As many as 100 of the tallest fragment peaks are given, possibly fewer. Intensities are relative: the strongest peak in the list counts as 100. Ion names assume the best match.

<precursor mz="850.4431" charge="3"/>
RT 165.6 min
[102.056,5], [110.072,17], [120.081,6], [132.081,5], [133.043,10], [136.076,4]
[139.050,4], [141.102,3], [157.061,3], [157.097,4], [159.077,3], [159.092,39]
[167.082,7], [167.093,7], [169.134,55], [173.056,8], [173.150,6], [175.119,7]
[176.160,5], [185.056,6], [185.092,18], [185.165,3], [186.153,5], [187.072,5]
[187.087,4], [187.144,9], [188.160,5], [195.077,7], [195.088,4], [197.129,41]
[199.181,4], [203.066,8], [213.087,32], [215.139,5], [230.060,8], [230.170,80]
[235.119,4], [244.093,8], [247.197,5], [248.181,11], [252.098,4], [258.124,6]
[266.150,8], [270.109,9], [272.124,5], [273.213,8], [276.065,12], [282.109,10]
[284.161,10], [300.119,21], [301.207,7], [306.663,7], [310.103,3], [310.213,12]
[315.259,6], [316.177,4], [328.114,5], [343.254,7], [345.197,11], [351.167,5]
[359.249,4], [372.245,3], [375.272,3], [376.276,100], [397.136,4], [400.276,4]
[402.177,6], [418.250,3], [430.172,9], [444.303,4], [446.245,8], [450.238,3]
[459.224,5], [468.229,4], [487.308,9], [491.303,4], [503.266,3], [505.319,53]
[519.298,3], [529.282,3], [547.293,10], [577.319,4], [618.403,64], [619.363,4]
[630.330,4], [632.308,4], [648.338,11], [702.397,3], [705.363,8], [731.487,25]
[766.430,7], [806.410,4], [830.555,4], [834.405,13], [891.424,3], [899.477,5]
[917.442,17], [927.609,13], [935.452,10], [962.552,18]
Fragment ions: 376.276 is y1 | 505.319 is y2 | 618.403 is y3 | 731.487 is y4 | 830.555 is y5 | 927.609 is y6 | 345.197 is b1 | 446.245 is b2 | 547.293 is b3 | 648.338 is b4 | 705.363 is b5 | 834.405 is b6 | 935.452 is b7 | 359.249 is y1-NH3 | 487.308 is y2-H2O | 529.282 is b3-H2O | 630.330 is b4-H2O | 917.442 is b7-H2O | 418.250 is a2 | 519.298 is a3 | 806.410 is a6 | 266.150 is internal-SPV-H2O | 282.109 is internal-PDS-H2O | 284.161 is internal-SPV | 300.119 is internal-PDS | 310.213 is internal-PVI | 328.114 is internal-DPD | 102.056 is E immonium | 133.043 is C(cam) immonium | 230.170 is whole tag
Candidates:
1. [TMT6plex]-DTTTGETLC[Carbamidomethyl]DPDSPVILEK[TMT6plex], probability 99%
Monoisotopic mass: 2548.2984 Da; Precursor mass error: +3.6 ppm; Explained intensity: 49%

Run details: Biological source: Emiliania huxleyi. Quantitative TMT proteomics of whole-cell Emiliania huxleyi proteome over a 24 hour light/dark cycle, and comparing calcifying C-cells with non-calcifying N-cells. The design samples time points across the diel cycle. enzyme=trypsin. Instrument = Q Exactive HF; fragmentation = HCD.